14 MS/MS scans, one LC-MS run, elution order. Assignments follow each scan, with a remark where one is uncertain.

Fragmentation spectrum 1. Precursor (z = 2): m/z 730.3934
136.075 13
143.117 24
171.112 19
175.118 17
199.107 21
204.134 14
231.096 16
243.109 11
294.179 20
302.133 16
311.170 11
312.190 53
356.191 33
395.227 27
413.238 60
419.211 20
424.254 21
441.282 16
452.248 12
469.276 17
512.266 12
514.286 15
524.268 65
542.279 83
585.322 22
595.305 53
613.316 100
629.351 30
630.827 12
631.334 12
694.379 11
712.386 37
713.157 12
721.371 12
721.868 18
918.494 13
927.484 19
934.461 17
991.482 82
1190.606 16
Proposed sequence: LGANIGTAMGPTGLGK picked at isotope +2
Reliability: favoured
Marked peaks: a2 = 143.12, b2 = 171.11, y2 = 204.13, b4 = 356.19, a5 = 441.28, b5-NH3 = 452.25, b5 = 469.28, y7 = 629.35

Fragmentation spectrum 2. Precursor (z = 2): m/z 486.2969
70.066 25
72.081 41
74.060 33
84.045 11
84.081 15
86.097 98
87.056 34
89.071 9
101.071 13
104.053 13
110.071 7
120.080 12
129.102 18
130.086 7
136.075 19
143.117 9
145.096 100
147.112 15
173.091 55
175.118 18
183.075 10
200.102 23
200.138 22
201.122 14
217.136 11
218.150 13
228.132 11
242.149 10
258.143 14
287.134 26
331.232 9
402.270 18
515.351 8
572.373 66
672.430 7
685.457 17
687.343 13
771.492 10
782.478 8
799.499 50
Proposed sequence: TANLGIALAK
Reliability: secure
Marked peaks: a1 = 74.06, imm K-NH3 = 84.08, imm L/I = 86.10, imm N = 87.06, y1-H2O = 129.10, y1-NH3 = 130.09, a2 = 145.10, y1 = 147.11, b2 = 173.09, y2-H2O = 200.14, y2-NH3 = 201.12, y2 = 218.15, int(NL) = 228.13, int(GIA) = 242.15, b3 = 287.13, y3 = 331.23, y4 = 402.27, y5 = 515.35, y6 = 572.37, y7 = 685.46, y8-NH3 = 782.48, y8 = 799.50

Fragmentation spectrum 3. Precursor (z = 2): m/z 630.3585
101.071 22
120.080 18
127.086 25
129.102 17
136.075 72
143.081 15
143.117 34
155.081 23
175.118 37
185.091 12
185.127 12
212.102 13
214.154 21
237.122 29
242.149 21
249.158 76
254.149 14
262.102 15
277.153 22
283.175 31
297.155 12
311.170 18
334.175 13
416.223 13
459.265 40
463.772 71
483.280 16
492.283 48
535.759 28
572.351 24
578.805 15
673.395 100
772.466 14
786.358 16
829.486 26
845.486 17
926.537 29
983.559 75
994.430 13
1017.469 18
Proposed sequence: LYGPGVTLGVQR
Reliability: secure
Marked peaks: imm Q = 101.07, int(GP-CO) = 127.09, imm Y = 136.08, int(GP) = 155.08, y1 = 175.12, int(GPG) = 212.10, a2 = 249.16, int(PGV) = 254.15, b2 = 277.15, int(GPGV) = 311.17, b3 = 334.18, y4 = 459.27, y9 2+ = 463.77, y10-H2O 2+ = 483.28, y10 2+ = 492.28, y5 = 572.35, y6 = 673.40, y7 = 772.47, y8 = 829.49, y9 = 926.54, y10 = 983.56

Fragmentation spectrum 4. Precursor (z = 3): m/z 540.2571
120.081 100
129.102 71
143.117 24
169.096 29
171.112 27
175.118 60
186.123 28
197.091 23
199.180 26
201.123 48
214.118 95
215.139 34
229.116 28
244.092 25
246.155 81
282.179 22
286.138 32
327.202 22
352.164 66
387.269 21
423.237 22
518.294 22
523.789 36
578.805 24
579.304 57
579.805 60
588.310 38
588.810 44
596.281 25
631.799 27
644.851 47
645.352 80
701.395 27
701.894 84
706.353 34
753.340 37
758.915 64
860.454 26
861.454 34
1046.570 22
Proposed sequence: LGDAAFDGHLNFN[Deamidated]AR
Reliability: probable
Alternatives: LGDAAFDGHLN[Deamidated]FNAR (outside chance)
Marked peaks, taking the likeliest candidate: imm F = 120.08, a2 = 143.12, b2 = 171.11, y1 = 175.12, int(GDA) = 244.09, y2 = 246.16, b3 = 286.14, y10 2+ = 596.28, y11 2+ = 631.80, y14 2+ = 753.34

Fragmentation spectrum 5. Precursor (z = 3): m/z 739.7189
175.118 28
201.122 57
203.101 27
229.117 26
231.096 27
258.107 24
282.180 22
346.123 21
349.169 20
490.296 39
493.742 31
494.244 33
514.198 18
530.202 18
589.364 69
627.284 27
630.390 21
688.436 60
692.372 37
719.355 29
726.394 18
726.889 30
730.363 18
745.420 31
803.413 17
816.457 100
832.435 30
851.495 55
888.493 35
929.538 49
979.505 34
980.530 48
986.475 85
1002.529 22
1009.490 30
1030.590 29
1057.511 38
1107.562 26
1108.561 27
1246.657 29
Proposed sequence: VLLHNDPVNTM[Oxidation]DYVVTTLR picked at isotope +1
Reliability: probable
Marked peaks: y1 = 175.12, y4 = 490.30, y5 = 589.36, y6 = 688.44, b6 = 692.37, y7 = 851.50, b8 = 888.49, b9 = 1002.53, precursor 2+ = 1108.56

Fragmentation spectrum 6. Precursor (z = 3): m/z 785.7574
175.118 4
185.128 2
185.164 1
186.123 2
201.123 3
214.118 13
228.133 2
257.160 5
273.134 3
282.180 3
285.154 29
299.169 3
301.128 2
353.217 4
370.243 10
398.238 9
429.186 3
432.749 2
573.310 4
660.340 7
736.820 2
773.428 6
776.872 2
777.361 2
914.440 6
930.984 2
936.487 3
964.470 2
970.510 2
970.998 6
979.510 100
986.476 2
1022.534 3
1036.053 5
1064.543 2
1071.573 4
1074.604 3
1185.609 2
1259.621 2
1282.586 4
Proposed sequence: GGVAIPGVR[Methyl]PGSATANYLSGVQNR
Reliability: outside chance
Marked peaks: y1 = 175.12, int(AI) = 185.13, a3 = 186.12, int(LS) = 201.12, b3 = 214.12, int(VQ) = 228.13, a4 = 257.16, int(AIP) = 282.18, b4 = 285.15, a5 = 370.24, b5 = 398.24, y5 = 573.31, y6 = 660.34, y7 = 773.43, y18 2+ = 930.98, y8 = 936.49, y19-H2O 2+ = 970.51, y19-NH3 2+ = 971.00, y19 2+ = 979.51, y20 2+ = 1036.05, y21 2+ = 1071.57

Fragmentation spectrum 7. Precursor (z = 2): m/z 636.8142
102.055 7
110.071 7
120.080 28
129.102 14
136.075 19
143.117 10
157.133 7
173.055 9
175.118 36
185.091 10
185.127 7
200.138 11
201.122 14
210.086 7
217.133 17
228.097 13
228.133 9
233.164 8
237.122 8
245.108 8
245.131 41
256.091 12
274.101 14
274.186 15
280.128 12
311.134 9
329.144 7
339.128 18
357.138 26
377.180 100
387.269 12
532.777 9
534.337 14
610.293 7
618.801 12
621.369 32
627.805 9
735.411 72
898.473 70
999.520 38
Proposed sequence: N[Deamidated]GTTYNSFLVR
Reliability: secure
Marked peaks: imm F = 120.08, imm Y = 136.08, b2 = 173.06, y1 = 175.12, b3-H2O = 256.09, b3 = 274.10, y2 = 274.19, b4-H2O = 357.14, y3 = 387.27, y4 = 534.34, y5 = 621.37, precursor-H2O 2+ = 627.81, y6 = 735.41, y7 = 898.47, y8 = 999.52

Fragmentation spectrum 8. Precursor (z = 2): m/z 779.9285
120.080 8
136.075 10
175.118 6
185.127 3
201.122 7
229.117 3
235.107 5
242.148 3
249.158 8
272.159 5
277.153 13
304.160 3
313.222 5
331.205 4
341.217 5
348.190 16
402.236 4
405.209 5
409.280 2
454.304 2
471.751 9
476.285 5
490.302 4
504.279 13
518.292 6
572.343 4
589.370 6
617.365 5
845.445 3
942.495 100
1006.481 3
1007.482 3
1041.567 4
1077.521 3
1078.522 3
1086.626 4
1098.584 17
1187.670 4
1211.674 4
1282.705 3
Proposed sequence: YLALGVPGASVAEGVR
Reliability: secure
Marked peaks: imm Y = 136.08, y1 = 175.12, int(LA) = 185.13, int(ALG) = 242.15, a2 = 249.16, b2 = 277.15, y3 = 331.21, int(ALGV) = 341.22, b3 = 348.19, y10 2+ = 471.75, a5 = 490.30, b5 = 518.29, a6 = 589.37, b6 = 617.37, y9 = 845.45, y10 = 942.50, y11 = 1041.57, y12 = 1098.58, y13 = 1211.67, y14 = 1282.71

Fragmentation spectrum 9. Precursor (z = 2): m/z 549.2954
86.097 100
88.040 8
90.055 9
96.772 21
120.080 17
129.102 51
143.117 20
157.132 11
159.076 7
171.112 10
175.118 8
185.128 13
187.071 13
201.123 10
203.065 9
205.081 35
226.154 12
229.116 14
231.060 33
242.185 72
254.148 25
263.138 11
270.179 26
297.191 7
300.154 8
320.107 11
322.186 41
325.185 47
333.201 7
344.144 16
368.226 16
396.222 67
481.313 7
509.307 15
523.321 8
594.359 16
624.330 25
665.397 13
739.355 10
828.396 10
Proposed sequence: [Carbamidomethyl]-VLPGVAALDDA
Reliability: uncertain
Marked peaks: imm L/I = 86.10, imm D = 88.04, y1 = 90.06, a1 = 129.10, int(VA-CO) = 143.12, int(AL-CO) = 157.13, int(VA) = 171.11, int(AL) = 185.13, y2-H2O = 187.07, int(LD-CO) = 201.12, int(DD-CO) = 203.07, y2 = 205.08, int(LD) = 229.12, int(DD) = 231.06, a2 = 242.19, int(PGV) = 254.15, b2 = 270.18, int(ALD) = 300.15, y3 = 320.11, int(PGVA) = 325.19, int(LDD) = 344.14, int(PGVAA) = 396.22, int(PGVAAL) = 509.31, b5 = 523.32, b6 = 594.36, b7 = 665.40, y9 = 828.40

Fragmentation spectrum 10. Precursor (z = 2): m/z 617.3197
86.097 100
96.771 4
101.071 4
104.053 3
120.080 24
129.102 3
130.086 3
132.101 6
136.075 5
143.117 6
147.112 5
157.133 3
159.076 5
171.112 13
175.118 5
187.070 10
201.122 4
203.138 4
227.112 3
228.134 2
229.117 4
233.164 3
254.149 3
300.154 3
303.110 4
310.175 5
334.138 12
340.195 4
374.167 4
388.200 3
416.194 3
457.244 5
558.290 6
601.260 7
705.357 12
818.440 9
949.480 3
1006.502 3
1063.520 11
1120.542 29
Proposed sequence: IGGGMIFTFYK
Reliability: secure
Marked peaks: imm L/I = 86.10, imm M = 104.05, imm F = 120.08, y1-H2O = 129.10, y1-NH3 = 130.09, imm Y = 136.08, a2 = 143.12, y1 = 147.11, b2 = 171.11, b3 = 228.13, int(GGGM) = 303.11, y2 = 310.18, a5 = 388.20, b5 = 416.19, y3 = 457.24, y4 = 558.29, y5 = 705.36, y6 = 818.44, y7 = 949.48, y8 = 1006.50, y9 = 1063.52, y10 = 1120.54

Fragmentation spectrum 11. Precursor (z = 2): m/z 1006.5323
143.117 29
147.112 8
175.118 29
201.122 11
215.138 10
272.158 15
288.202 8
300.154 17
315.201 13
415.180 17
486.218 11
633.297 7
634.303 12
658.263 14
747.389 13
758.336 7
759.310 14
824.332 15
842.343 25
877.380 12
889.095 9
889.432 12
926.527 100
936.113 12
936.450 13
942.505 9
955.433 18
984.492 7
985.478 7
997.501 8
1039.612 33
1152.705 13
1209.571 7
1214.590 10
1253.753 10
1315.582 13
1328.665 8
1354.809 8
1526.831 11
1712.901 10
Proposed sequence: [Carbamidomethyl]-IEDAGDTTLLPGELIELR
Reliability: outside chance
Alternatives: [Carbamidomethyl]-IEDAGDTTLLPGELIEIR (outside chance)
Marked peaks, taking the likeliest candidate: a1 = 143.12, y1 = 175.12, int(TL) = 215.14, a2 = 272.16, y2 = 288.20, b2 = 300.15, b3 = 415.18, b4 = 486.22, b6 = 658.26, b7 = 759.31, b8-H2O = 842.34, y8 = 926.53, b9-H2O = 955.43, y9 = 1039.61, y10 = 1152.71, y11 = 1253.75, y14 = 1526.83, y16 = 1712.90

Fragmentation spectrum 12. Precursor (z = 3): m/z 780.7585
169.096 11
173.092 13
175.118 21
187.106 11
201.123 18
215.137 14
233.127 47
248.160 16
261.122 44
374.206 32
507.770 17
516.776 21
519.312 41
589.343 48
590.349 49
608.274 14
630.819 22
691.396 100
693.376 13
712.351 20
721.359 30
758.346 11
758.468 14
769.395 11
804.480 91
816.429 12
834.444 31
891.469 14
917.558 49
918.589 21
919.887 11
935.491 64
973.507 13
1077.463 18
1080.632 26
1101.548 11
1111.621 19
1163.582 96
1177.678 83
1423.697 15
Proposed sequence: unassigned

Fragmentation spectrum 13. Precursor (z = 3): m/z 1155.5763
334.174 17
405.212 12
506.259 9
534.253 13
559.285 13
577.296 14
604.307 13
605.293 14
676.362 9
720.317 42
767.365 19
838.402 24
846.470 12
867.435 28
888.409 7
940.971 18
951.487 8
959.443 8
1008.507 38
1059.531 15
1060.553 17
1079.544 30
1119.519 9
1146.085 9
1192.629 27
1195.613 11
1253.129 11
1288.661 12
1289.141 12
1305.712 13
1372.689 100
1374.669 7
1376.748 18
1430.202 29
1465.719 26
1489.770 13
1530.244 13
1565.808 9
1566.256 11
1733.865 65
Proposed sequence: DMVQNHILQLLALTAMDPPNSLDADSLRN[Deamidated]EK picked at isotope +1
Reliability: outside chance
Alternatives: DMVQNHILQLLALTAMDPPN[Deamidated]SLDADSLRNEK picked at isotope +1 (outside chance); DMVQNHILQLLALTAMDPPNSLDADSLRNEK picked at isotope +2 (outside chance)
Marked peaks, taking the likeliest candidate: b7 = 838.40, b8 = 951.49, b9 = 1079.54, b10 = 1192.63, b11 = 1305.71, b12 = 1376.75

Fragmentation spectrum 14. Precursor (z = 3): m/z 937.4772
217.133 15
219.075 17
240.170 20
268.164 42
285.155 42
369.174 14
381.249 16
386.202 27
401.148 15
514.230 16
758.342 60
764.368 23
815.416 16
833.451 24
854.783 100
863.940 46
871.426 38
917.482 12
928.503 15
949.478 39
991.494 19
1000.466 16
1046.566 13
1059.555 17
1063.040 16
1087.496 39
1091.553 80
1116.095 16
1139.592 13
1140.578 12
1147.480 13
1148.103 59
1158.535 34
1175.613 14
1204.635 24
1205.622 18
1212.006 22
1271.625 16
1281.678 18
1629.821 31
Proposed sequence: DMPGIIGQLGSVLGEHNVNIASM[Oxidation]QVGR picked at isotope +2
Reliability: probable
Marked peaks: int(PGI) = 268.16, int(QVG) = 285.16, int(PGII) = 381.25, int(QLGS) = 386.20, b4 = 401.15, b5 = 514.23, y7 = 764.37, y25 3+ = 854.78, y9 = 991.49, y21-CH4SO 2+ = 1059.56, y20 2+ = 1063.04, y21 2+ = 1091.55, y22-CH4SO 2+ = 1116.10, y22 2+ = 1148.10, y23 2+ = 1204.64, b13 = 1281.68

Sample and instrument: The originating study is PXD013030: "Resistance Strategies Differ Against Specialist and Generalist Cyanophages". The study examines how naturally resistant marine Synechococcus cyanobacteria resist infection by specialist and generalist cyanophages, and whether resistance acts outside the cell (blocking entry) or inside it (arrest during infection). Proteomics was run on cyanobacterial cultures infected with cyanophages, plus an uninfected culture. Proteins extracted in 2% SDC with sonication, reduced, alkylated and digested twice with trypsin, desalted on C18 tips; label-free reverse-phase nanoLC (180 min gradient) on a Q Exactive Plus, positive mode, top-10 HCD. The sample: organism: Synechococcus; treatment: cyanophage infection. Proteins were proteolysed with trypsin. Fragmentation technique: HCD.